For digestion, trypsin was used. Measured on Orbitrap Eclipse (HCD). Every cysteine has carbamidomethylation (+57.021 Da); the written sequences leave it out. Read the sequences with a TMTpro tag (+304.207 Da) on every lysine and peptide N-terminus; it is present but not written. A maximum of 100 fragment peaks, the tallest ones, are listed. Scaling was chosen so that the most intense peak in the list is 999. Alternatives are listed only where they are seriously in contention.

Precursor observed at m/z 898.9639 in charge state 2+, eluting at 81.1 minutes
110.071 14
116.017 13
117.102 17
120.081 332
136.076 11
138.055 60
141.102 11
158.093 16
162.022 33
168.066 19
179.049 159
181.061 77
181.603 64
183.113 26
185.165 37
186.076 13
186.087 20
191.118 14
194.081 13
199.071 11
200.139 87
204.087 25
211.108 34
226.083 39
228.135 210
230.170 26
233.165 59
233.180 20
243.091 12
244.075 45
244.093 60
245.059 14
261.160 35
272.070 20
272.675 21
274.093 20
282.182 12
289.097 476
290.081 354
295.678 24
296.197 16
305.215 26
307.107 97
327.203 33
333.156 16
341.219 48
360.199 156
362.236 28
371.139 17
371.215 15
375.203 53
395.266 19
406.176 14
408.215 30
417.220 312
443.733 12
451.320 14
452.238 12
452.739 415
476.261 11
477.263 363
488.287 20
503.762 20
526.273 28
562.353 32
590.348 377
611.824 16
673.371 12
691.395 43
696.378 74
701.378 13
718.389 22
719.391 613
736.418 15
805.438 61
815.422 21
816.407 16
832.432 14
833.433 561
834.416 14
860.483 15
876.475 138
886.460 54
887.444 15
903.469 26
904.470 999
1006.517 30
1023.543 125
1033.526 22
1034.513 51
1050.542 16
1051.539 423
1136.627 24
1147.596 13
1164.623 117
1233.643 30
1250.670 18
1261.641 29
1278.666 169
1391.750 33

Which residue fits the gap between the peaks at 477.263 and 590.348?
Taking the difference yields 113.085, in agreement with leucine or isoleucine (L/I), residue mass 113.084.

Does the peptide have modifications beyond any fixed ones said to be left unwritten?
The answer is no.

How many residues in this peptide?
Number of residues: 13.

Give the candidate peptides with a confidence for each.
GDLENAFLNLVQC
Reliability: 99%

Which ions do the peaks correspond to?
Imm-F 120.081, NA-CO internal 158.093, y1 179.049, NA internal 186.087, LN-CO internal 200.139, EN-H2O internal 226.083, LN internal 228.135, FL-CO internal 233.165, EN internal 244.093, FL internal 261.160, y2-H2O 289.097, y2-NH3 290.081, cleaved tag 305.215, y2 307.107, NLV internal 327.203, NAF internal 333.156, LNL internal 341.219, b1 362.236, FLN internal 375.203, y3 406.176, b2 477.263, FLNL internal 488.287, a3 562.353, b3 590.348, a4 691.395, b4-H2O 701.378, b4 719.391, a5 805.438, b5-H2O 815.422, b5-NH3 816.407, b5 833.433, a6 876.475, b6-H2O 886.460, b6-NH3 887.444, b6 904.470, a7 1023.543, b7-H2O 1033.526, b7-NH3 1034.513, b7 1051.539, a8 1136.627, b8-NH3 1147.596, b8 1164.623, a9 1250.670, b9-NH3 1261.641, b9 1278.666, b10 1391.750